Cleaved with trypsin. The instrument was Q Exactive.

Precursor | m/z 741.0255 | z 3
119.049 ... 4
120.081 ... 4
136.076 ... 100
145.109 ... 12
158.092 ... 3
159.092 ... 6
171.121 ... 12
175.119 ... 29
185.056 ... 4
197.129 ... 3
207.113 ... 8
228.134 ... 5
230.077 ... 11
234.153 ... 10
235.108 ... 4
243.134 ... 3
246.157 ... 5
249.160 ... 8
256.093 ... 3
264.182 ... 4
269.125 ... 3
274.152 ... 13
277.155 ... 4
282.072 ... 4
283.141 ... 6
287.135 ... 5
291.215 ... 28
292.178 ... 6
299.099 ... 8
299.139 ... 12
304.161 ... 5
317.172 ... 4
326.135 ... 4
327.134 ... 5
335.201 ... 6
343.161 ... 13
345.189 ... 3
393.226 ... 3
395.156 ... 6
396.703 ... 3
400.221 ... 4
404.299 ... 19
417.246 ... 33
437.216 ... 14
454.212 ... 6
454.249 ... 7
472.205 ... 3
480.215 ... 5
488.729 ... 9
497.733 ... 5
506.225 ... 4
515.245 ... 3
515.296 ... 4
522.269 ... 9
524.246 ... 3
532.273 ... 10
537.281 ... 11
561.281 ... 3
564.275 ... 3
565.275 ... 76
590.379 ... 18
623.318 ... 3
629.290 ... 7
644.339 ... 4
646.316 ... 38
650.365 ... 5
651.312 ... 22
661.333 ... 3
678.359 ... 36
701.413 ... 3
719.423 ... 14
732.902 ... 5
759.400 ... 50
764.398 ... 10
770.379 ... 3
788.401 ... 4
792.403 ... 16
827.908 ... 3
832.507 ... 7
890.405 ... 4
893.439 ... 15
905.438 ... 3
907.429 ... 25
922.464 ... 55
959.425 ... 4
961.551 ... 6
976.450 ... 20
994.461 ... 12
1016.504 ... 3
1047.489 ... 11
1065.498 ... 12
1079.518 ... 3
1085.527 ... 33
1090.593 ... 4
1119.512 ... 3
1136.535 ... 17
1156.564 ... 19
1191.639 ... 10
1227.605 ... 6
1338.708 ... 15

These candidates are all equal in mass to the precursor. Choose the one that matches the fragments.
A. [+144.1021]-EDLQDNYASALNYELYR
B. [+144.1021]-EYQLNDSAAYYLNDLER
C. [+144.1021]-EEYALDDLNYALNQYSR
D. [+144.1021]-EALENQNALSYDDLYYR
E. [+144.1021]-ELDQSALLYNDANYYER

Result: B, [+144.1021]-EYQLNDSAAYYLNDLER. Matched b and y ions by option: 2 for A, 19 for B, 2 for C, 3 for D and 4 for E.

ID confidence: firm
Identified fragments:
175.119  y1
304.161  y2
417.246  y3
532.273  y4
646.316  y5
759.400  y6
922.464  y7
1085.527  y8
1156.564  y9
1227.605  y10
274.152  b1
437.216  b2
565.275  b3
678.359  b4
792.403  b5
907.429  b6
994.461  b7
1065.498  b8
1136.535  b9
158.092  y1-NH3
287.135  y2-NH3
400.221  y3-NH3
515.245  y4-NH3
629.290  y5-NH3
905.438  y7-NH3
661.333  b4-NH3
890.405  b6-NH3
976.450  b7-H2O
1047.489  b8-H2O
1119.512  b9-NH3
246.157  a1
537.281  a3
650.365  a4
207.113  internal-AY-CO
228.134  internal-LN
230.077  internal-ND
235.108  internal-AY
243.134  internal-LE
249.160  internal-YL-CO
277.155  internal-YL
299.139  internal-YY-CO
327.134  internal-YY
343.161  internal-LND
472.205  internal-NDLE
506.225  internal-YLND
136.076  Y immonium
145.109  whole tag